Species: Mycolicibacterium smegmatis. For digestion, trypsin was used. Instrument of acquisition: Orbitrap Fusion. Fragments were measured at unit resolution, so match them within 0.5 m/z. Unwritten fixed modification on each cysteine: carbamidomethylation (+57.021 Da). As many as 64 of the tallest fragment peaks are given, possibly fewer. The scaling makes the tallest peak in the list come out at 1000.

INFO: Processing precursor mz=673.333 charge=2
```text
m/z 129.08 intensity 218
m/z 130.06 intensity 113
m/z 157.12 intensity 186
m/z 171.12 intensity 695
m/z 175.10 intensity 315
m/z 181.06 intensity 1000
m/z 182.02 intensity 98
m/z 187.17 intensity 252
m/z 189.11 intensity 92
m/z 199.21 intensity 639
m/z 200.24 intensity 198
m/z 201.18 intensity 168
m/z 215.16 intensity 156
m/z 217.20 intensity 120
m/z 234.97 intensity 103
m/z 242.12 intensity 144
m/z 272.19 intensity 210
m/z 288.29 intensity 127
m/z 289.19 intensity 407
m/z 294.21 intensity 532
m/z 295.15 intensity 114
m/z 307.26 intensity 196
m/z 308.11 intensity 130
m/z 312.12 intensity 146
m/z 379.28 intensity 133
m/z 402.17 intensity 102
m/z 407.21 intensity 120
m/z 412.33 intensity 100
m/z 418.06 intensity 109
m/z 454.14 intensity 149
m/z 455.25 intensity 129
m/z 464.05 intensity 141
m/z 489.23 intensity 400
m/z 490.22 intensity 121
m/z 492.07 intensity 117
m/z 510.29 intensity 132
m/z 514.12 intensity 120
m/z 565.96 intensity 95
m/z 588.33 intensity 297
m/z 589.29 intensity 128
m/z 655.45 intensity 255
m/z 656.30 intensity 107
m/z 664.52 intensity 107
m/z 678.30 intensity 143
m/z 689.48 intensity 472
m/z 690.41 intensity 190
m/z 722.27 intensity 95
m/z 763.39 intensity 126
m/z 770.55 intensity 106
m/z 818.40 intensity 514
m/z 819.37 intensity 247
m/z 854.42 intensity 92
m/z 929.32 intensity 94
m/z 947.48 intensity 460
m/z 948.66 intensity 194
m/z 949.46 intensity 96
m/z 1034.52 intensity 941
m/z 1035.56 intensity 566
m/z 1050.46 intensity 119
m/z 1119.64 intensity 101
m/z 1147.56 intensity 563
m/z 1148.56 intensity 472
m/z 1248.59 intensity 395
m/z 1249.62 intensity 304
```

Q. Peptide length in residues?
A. Residue count: 12.

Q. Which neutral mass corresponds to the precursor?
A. 1344.651 Da, which is the difference m/z − 1.00728 multiplied by 2.

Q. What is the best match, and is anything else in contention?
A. PTLSEETVAENR (very high)

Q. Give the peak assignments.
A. 175.10 -> y1, 289.19 -> y2, 489.23 -> y4, 588.33 -> y5, 689.48 -> y6, 818.40 -> y7, 947.48 -> y8, 1034.52 -> y9, 1147.56 -> y10, 1248.59 -> y11, 199.21 -> b2, 312.12 -> b3, 157.12 -> y1-H2O, 272.19 -> y2-NH3, 181.06 -> b2-H2O, 294.21 -> b3-H2O, 510.29 -> b5-H2O, 171.12 -> a2, 664.52 -> p-H2O++, 490.22 -> y4 iso1, 589.29 -> y5 iso1, 690.41 -> y6 iso1, 819.37 -> y7 iso1, 948.66 -> y8 iso1, 1035.56 -> y9 iso1, 1148.56 -> y10 iso1, 1249.62 -> y11 iso1

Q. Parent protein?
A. DNA-directed RNA polymerase subunit alpha (rpoA, A0QSL8), residues 7 to 18.